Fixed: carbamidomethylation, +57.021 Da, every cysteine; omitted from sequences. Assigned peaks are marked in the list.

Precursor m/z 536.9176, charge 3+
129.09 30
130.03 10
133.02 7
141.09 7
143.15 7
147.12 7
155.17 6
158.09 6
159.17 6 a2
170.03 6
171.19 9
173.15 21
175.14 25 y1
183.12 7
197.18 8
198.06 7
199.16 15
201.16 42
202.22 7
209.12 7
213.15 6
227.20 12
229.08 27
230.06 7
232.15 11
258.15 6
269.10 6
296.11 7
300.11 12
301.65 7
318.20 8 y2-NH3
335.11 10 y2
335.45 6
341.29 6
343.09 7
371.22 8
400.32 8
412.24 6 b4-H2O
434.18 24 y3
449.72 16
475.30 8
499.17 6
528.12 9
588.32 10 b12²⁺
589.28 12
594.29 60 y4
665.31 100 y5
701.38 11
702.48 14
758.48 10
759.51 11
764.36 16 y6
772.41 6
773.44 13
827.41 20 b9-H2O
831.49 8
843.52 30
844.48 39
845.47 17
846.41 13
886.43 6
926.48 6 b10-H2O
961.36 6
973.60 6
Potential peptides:
1) ADKDSIGGTVACVCR (0.99)
Elemental formula: C63H109N21O24S2
Theoretical neutral mass: 1607.7396 Da
Intensity explained: 33%
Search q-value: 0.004
Source protein: Chorismate synthase (AB1Y20_021024, A0AB34JKC2)
Location: 294-308
Protein's organism: Prymnesium parvum
Observed mass: 1607.731 Da

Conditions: Taxon: Prymnesium parvum. Recorded for this sample: strain: 12B1; material: lyophilized cell pellet; extract: tryptic peptides (urea/SDS lysate). The proteins had been digested by trypsin. Fragmentation was carried out by HCD, with Orbitrap Fusion as the instrument. Low-resolution MS/MS; allow 0.5 m/z on fragment masses.